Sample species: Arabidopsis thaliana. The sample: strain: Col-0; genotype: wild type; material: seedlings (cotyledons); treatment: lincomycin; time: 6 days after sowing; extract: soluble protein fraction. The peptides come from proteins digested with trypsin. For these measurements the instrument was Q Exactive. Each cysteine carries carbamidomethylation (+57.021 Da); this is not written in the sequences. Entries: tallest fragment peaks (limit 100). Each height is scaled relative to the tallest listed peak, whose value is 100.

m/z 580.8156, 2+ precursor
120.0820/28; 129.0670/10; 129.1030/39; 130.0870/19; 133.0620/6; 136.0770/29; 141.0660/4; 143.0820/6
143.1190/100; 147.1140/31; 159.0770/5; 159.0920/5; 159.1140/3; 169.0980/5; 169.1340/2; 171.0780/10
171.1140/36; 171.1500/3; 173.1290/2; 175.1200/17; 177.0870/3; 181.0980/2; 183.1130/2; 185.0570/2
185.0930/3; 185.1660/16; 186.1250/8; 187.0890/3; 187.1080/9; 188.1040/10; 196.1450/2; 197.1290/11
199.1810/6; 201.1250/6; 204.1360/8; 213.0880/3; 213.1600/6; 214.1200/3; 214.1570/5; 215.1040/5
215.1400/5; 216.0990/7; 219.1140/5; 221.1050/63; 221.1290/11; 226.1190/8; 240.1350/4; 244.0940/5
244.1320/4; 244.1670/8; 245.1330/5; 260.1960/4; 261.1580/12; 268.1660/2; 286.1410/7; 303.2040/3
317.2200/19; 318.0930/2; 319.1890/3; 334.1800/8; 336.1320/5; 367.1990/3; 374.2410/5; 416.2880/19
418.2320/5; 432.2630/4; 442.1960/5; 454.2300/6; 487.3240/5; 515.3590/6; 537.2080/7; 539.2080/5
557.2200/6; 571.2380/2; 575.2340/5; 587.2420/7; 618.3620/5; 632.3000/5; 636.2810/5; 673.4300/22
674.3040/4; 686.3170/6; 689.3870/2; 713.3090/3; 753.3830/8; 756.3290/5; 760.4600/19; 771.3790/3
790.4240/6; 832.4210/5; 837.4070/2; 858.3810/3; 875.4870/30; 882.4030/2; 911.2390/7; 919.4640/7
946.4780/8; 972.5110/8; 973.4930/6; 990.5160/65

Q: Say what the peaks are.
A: 147.1140 y1, 260.1960 y2, 317.2200 y3, 416.2880 y4, 515.3590 y5, 673.4300 y7, 760.4600 y8, 875.4870 y9, 990.5160 y10, 171.1140 b2, 286.1410 b3, 129.1030 y1-H2O, 130.0870 y1-NH3, 972.5110 y10-H2O, 973.4930 y10-NH3, 143.1190 a2, 318.0930 internal-DN[+0.9840]S

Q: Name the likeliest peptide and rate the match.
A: AVDN[+0.9840]SGTVVGIK
Reliability: very high, 99%

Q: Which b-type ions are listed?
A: b2 and b3.

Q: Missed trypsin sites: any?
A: No site was missed.

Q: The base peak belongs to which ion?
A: At m/z 143.1190 the ion is a2, which denotes the first 2 residues (AV), charge 1+, minus CO.